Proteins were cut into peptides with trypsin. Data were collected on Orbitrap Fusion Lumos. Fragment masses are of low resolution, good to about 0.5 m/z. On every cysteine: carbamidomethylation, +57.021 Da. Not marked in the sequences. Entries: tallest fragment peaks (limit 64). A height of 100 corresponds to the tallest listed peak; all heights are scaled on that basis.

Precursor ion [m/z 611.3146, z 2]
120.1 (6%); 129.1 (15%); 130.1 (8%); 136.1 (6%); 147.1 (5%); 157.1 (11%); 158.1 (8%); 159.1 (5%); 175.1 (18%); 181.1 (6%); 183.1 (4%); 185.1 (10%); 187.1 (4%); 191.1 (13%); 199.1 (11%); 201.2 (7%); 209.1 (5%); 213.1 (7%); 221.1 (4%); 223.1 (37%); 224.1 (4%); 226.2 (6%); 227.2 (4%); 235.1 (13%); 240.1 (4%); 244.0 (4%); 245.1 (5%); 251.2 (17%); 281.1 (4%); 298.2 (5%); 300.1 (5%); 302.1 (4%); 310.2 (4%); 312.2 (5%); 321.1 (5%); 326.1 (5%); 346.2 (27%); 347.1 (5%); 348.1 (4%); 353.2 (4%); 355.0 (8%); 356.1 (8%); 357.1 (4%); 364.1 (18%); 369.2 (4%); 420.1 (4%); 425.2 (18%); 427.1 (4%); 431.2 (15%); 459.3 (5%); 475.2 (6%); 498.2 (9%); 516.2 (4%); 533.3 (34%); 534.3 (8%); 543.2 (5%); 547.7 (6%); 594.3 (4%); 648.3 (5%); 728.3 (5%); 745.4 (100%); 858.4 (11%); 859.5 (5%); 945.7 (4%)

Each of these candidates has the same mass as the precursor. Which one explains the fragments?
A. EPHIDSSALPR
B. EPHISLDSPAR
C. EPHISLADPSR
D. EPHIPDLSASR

Candidate D: EPHIPDLSASR. Matched b and y ions per candidate: 7 for A, 6 for B, 6 for C and 9 for D.

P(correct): 0.99
Peak labels: 175.1 [y1], 420.1 [y4], 533.3 [y5], 648.3 [y6], 745.4 [y7], 858.4 [y8], 498.2 [y9^2], 364.1 [b3], 157.1 [y1-18], 244.0 [y2-18], 245.1 [y2-17], 728.3 [y7-17], 209.1 [b2-18], 346.2 [b3-18], 459.3 [b4-18], 199.1 [a2], 534.3 [y5 isotope], 859.5 [y8 isotope]